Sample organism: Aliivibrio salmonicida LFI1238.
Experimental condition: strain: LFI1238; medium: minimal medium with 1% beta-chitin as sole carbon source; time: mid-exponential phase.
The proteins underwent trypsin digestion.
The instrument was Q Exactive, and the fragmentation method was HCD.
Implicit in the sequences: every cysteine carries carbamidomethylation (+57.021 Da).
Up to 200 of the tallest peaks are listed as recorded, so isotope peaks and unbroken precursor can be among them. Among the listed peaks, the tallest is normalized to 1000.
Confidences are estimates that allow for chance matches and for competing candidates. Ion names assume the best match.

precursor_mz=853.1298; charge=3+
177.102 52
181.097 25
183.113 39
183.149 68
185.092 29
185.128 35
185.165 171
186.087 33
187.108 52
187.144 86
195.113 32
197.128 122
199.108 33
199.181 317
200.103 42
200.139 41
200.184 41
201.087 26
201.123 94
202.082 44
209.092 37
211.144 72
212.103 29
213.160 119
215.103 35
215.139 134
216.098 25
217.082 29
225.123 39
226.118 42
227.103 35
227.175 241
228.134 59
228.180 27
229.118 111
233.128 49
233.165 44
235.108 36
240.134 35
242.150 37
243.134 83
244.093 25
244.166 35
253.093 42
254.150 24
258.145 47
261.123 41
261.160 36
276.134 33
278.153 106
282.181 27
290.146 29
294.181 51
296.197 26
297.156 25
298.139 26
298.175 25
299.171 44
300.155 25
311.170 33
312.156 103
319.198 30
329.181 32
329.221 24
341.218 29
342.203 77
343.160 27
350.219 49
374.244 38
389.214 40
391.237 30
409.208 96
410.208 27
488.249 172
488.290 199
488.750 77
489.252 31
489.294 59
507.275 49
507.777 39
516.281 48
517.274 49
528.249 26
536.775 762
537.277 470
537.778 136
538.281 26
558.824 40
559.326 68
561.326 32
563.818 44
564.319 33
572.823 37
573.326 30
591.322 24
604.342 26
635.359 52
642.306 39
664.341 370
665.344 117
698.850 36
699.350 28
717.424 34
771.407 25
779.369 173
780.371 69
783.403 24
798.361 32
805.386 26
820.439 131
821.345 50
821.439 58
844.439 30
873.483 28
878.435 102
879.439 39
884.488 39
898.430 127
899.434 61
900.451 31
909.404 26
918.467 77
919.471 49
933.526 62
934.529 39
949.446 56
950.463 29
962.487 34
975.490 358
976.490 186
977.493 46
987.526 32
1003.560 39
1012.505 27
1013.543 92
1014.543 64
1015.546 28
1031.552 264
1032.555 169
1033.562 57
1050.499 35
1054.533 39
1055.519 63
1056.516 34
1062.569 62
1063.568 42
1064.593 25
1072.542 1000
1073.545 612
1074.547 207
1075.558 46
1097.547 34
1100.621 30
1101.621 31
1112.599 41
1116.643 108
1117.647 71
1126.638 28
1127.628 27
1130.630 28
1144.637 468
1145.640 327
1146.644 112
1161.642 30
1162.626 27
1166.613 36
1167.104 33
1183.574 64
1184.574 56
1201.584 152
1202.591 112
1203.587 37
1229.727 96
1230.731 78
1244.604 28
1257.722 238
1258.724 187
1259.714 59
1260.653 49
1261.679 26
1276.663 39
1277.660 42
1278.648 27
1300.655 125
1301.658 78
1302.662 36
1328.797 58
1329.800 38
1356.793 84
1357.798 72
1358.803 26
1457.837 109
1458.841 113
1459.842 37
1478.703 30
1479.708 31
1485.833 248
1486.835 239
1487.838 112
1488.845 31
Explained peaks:
1072.542	y9
536.775	y9^2+
1073.545	y9 isotope
537.277	y9^2+ isotope
1144.637	b10
664.341	y5
975.490	y8
1145.640	b10 isotope
199.181	a2
1031.552	b9
1485.833	b13
227.175	b2
1486.835	b13 isotope
1257.722	b11
1074.547	y9 2nd isotope
1258.724	b11 isotope
976.490	y8 isotope
779.369	y6
488.249	y8^2+
185.165	int(IV-CO)
1032.555	b9 isotope
1201.584	y10
537.778	y9^2+ 2nd isotope
215.139	int(TL)
1300.655	y11
197.128	int(PV)
213.160	int(IV)
665.344	y5 isotope
1458.841	a13 isotope
1146.644	b10 2nd isotope
1202.591	y10 isotope
1487.838	b13 2nd isotope
229.118	int(ID)
1457.837	a13
1116.643	a10
312.156	int(PVD)
878.435	y7
409.208	int(PPVD)
1229.727	a11
201.123	int(ID-CO)
1013.543	b9-H2O
187.144	int(TL-CO)
1356.793	b12
1230.731	a11 isotope
1301.658	y11 isotope
488.750	y8^2+ isotope
342.203	int(IVE)
1357.798	b12 isotope
1117.647	a10 isotope
780.371	y6 isotope
1014.543	b9-H2O isotope
1183.574	y10-H2O
1055.519	y9-NH3
228.134	int(QV)
1328.797	a12
1033.562	b9 2nd isotope
1184.574	y10-H2O isotope
187.108	int(VD-CO)
294.181	int(PPV)
507.275	b9-H2O^2+
517.274	y4
516.281	b9^2+
1075.558	y9 3rd isotope
977.493	y8 2nd isotope
233.165	int(LF-CO)
563.818	b10-H2O^2+
200.184	a2 isotope
200.139	int(QV-CO)
389.214	y3
1003.560	a9
1054.533	y9-H2O
879.439	y7 isotope
507.777	b9-H2O^2+ isotope
1329.800	a12 isotope
374.244	b3
572.823	b10^2+
1459.842	a13 2nd isotope
209.092	int(EP-H2O)
1203.587	y10 2nd isotope
1302.662	y11 2nd isotope
261.160	int(LF)
215.103	int(VD)
227.103	int(EP)
1056.516	y9-NH3 isotope
564.319	b10-H2O^2+ isotope
276.134	int(FQ)
199.108	int(EP-CO)
195.113	y3^2+
1488.845	b13 3rd isotope
489.252	y8^2+ 2nd isotope
573.326	b10^2+ isotope
290.146	y2
873.483	b7
1015.546	b9-H2O 2nd isotope
410.208	int(PPVD) isotope
228.180	b2 isotope
343.160	int(QVD)
1358.803	b12 2nd isotope
538.281	y9^2+ 3rd isotope
Best hit: ILFIDRDGTLIVEPPVDFQVDR (secure)
Modified residues: none; Elemental formula: C117H185N29O35; Monoisotopic mass: 2556.3588 Da; Error: +3.4 ppm; Bond coverage: 15 of 21; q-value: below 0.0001; Protein: Histidine biosynthesis bifunctional protein HisB (hisB, B6EJ90); Protein positions: 7-28; Protein's organism: Aliivibrio salmonicida; Residues whose order the peaks leave open: I4-D7, G8-T9, D21-R22